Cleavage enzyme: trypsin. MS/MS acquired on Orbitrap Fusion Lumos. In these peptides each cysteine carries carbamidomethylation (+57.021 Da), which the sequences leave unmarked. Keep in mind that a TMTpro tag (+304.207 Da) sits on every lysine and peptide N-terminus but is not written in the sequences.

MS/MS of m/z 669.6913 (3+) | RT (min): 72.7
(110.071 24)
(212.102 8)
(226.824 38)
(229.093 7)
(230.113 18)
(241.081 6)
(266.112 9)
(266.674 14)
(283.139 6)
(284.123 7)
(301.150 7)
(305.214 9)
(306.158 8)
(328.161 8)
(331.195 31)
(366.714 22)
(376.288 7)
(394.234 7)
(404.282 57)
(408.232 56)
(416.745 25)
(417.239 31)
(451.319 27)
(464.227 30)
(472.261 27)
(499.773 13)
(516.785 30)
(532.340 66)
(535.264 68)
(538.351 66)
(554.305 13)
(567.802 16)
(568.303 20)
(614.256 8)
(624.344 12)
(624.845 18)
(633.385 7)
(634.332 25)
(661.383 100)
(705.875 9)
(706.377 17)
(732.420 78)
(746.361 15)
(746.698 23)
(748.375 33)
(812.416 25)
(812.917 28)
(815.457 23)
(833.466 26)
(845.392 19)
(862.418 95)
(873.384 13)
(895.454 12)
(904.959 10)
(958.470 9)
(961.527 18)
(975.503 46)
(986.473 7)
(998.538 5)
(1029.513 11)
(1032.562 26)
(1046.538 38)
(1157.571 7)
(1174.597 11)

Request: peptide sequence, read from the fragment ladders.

Since the precursor at m/z 669.6913 has charge 3+, its neutral mass is 2006.052 Da.

From a start of water plus a proton (19.018), the y ions read from the C-terminal end:
y2 306.158: +287.140 = possibly M + R, or T + W (order not shown)
y4 464.227: +158.069 = possibly A + S, or G + T (order not shown)
y5 535.264: +71.037 = A
y6 634.332: +99.068 = V
y7 748.375: +114.043 = N
y8 862.418: +114.043 = N
y9 975.503: +113.085 = L/I
y10 1046.538: +71.035 = A
y11 1174.597: +128.059 = Q
From the end of the y ladder to the whole peptide (MH+): 832.46 = a gap of unknown composition

The b series is read from the N-terminus and starts from a proton (1.007):
b1 404.282: +403.275 = V with the terminal +304.21
b2 532.340: +128.058 = Q
b3 661.383: +129.043 = E
b4 732.420: +71.037 = A
b5 833.466: +101.046 = T
b6 961.527: +128.061 = Q
b7 1032.562: +71.035 = A

Combined: VQEATQALNNVA<158.069><287.140>. These steps give only the mass of each gap. Mass does not tell L from I, so L stands for either.

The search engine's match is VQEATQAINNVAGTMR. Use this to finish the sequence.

158.069: GT, 158.069 by calculation
287.140: MR, 287.142 by calculation
Whole peptide: calculated 2006.054 Da, measured 2006.052.

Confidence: confident, 99%
Annotation: 212.102: TQ-18 internal, 229.093: NN internal, 230.113: TQ internal, 283.139: ATQ-18 internal, 301.150: ATQ internal, 305.214: tag ion, 306.158: y2, 328.161: NNV internal, 376.288: a1, 404.282: b1, 464.227: y4, 532.340: b2, 535.264: y5, 633.385: a3, 634.332: y6, 661.383: b3, 732.420: b4, 748.375: y7, 815.457: b5-18, 833.466: b5, 845.392: y8-17, 862.418: y8, 958.470: y9-17, 961.527: b6, 975.503: y9, 1029.513: y10-17, 1032.562: b7, 1046.538: y10, 1157.571: y11-17, 1174.597: y11